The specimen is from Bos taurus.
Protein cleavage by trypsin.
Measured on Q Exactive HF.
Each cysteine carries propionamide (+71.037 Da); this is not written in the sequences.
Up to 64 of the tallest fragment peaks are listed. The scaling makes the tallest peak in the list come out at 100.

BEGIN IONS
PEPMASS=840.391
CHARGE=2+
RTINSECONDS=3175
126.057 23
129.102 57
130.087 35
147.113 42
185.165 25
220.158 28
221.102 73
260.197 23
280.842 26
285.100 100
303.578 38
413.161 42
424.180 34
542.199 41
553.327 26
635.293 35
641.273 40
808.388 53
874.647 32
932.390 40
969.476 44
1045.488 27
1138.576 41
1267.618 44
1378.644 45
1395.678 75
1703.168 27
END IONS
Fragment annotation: y1 +K at 147.113; y2 +I at 260.197; y9 at 1138.576; y10 +E at 1267.618; y11 +Q at 1395.678; b2 +M[Oxidation]H at 285.100; b3 +Q at 413.161; b4 +E at 542.199; b5 +V at 641.273; b7 +YQ at 932.390; b8 +I at 1045.488; y1-H2O at 129.102; y1-NH3 at 130.087; y11-NH3 at 1378.644; b2-CH4SO at 221.102; precursor-CH4SO 2+ at 808.388
Top hit: M[Oxidation]HQEVYQIMDEIK
Confidence: 0.80
Also possible: MH[Oxidation]QEVYQIMDEIK [0.15]
Source protein: Alanine--glyoxylate aminotransferase (AGXT, A7MBF1)
Location: 71-83
Protein's organism: Bos taurus
Precursor neutral mass: 1678.767 Da